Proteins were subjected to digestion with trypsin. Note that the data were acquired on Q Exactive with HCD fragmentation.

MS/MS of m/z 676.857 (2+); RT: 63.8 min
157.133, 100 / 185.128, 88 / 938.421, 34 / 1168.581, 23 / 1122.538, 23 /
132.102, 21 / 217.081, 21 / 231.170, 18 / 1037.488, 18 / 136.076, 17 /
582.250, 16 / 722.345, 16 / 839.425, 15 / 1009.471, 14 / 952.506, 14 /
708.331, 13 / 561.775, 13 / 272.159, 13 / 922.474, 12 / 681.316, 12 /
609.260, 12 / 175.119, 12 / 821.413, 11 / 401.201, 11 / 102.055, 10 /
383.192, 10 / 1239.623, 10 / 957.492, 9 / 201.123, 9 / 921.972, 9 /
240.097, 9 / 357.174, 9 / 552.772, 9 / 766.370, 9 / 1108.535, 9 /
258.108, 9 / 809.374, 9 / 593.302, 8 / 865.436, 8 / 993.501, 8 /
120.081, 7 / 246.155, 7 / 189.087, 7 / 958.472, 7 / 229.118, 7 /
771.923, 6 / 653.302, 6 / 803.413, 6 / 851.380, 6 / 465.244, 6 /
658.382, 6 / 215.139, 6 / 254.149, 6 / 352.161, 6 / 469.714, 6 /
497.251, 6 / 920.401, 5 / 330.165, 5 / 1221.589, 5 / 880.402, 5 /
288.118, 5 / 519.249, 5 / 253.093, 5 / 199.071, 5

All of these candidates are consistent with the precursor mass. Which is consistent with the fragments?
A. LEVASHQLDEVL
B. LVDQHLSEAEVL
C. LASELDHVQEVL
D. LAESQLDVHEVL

C. Matched b and y fragment ions: 9 for A, 10 for B, 15 for C and 12 for D.

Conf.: 0.99
What each peak is: {"y1": 132.102, "y2": 231.170, "y7": 839.425, "y8": 952.506, "y10": 1168.581, "y11": 1239.623, "b2": 185.128, "b3": 272.159, "b4": 401.201, "b7": 766.370, "b8": 865.436, "b9": 993.501, "b9 2+": 497.251, "b10": 1122.538, "b10 2+": 561.775, "y7-H2O": 821.413, "b3-H2O": 254.149, "b4-H2O": 383.192, "b10-H2O 2+": 552.772, "a2": 157.133, "SE-CO internal": 189.087, "SE-H2O internal": 199.071, "LD-CO internal": 201.123, "SE internal": 217.081, "LD internal": 229.118, "QE-H2O internal": 240.097, "DH internal": 253.093, "QE internal": 258.108, "ASE internal": 288.118, "SEL internal": 330.165, "DHV internal": 352.161, "VQE internal": 357.174, "LDHV internal": 465.244, "imm(E)": 102.055}